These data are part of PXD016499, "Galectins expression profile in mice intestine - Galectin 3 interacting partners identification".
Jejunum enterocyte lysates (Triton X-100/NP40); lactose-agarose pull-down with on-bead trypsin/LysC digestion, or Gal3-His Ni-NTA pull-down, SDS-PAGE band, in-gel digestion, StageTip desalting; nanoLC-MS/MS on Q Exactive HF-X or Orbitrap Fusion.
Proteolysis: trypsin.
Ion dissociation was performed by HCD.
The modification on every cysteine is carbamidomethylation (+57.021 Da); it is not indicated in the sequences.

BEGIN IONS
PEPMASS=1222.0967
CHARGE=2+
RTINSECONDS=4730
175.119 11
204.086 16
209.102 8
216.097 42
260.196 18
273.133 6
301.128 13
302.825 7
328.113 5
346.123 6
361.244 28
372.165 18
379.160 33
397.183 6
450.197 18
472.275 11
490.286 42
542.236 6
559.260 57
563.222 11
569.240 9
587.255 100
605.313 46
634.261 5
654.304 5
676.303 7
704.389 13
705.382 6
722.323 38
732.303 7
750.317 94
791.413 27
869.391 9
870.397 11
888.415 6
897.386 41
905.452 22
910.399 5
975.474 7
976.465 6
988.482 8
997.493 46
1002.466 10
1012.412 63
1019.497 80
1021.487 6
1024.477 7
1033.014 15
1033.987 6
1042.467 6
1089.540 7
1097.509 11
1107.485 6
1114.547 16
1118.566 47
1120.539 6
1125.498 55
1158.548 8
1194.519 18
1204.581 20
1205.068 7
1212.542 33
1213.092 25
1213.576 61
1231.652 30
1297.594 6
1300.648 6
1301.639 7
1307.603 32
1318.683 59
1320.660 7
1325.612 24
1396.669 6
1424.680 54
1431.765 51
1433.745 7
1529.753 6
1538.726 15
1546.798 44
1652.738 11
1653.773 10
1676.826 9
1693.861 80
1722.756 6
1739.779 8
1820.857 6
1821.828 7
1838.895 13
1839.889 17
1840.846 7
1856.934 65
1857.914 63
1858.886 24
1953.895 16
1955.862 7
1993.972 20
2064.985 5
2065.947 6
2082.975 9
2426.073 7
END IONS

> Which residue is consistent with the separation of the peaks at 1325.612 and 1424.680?
Difference 99.068, in line with valine (V) (residue mass 99.068).

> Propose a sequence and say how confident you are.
{"SQYAHYFDLSLVNNSVDETLK": 0.99}

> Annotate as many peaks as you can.
209.102 → internal AH
216.097 → b2
260.196 → y2
273.133 → internal HY-CO
301.128 → internal HY
328.113 → internal DET-H2O
346.123 → internal DET
361.244 → y3
372.165 → internal YAH
379.160 → b3
450.197 → b4
472.275 → y4-H2O
490.286 → y4
559.260 → a5
563.222 → internal HYFD
569.240 → b5-H2O
587.255 → b5
605.313 → y5
654.304 → b11-H2O 2+
722.323 → a6
732.303 → b6-H2O
750.317 → b6
791.413 → y7
869.391 → a7
870.397 → b15 2+
897.386 → b7
905.452 → y8
988.482 → y17-H2O 2+
997.493 → y17 2+
1002.466 → y9-NH3
1012.412 → b8
1019.497 → y9
1033.014 → y18 2+
1097.509 → a9
1107.485 → b9-H2O
1114.547 → y19 2+
1118.566 → y10
1125.498 → b9
1194.519 → b10-H2O
1213.092 → p-H2O 2+
1213.576 → p-NH3 2+
1231.652 → y11
1307.603 → b11-H2O
1318.683 → y12
1325.612 → b11
1424.680 → b12
1431.765 → y13
1529.753 → y14-NH3
1538.726 → b13
1546.798 → y14
1676.826 → y15-NH3
1693.861 → y15
1820.857 → b16-H2O
1821.828 → b16-NH3
1839.889 → y16-NH3
1856.934 → y16
1953.895 → b17
1993.972 → y17

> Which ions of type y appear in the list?
y2, y3, y4, y5, y7, y8, y9, y10, y11, y12, y13, y14, y15, y16, y17, y18 and y19.

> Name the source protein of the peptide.
55 kDa erythrocyte membrane protein (Mpp1, P70290), residues 424 to 444.

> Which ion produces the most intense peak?
The signal at m/z 587.255 corresponds to b5, namely the first 5 residues (SQYAH), charge 1+.